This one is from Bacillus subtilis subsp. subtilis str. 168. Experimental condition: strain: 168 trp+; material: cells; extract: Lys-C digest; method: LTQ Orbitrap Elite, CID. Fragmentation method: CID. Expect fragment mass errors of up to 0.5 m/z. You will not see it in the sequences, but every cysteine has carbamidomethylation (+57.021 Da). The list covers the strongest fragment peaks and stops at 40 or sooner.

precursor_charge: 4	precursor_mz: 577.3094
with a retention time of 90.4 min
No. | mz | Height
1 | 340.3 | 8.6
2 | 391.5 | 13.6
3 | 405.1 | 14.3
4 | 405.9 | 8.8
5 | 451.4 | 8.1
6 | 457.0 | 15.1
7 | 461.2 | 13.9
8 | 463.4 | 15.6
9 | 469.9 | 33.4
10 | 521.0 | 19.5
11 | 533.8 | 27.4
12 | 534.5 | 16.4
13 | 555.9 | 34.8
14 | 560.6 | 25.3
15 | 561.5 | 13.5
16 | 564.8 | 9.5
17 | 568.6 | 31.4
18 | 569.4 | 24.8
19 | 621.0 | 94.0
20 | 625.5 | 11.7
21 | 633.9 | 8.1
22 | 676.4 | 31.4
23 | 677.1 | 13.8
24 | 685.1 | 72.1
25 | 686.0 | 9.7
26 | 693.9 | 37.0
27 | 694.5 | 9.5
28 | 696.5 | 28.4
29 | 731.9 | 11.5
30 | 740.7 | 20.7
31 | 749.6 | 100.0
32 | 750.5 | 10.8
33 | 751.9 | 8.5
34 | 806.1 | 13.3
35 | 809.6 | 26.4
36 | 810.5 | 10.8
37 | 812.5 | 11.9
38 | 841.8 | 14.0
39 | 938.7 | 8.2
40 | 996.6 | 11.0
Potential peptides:
- NLRLQALEQAEDLPMPKPDK (confidence 0.99)
Modifications: none
Elemental formula: C100H168N28O32S
Cleavages seen: 9 of 19
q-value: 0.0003
Protein match: Iron-sulfur cluster assembly protein SufD (sufD, O32165)
Position in protein: 29-48
Stretches of unproven order: N1-L2, R3-Q5, A10-E11, P14-K20
Peak identities:
* 749.6 = y13^2
* 621.0 = y11^2
* 685.1 = y12^2
* 693.9 = y18^3
* 469.9 = b8^2
* 696.5 = b6
* 533.8 = b9^2
* 809.6 = b7
* 521.0 = y9^2
* 463.4 = y8^2
* 457.0 = y12^3
* 841.8 = y15^2
* 806.1 = y14^2
* 812.5 = y7
* 810.5 = b7+i
* 938.7 = b8
* 633.9 = b11^2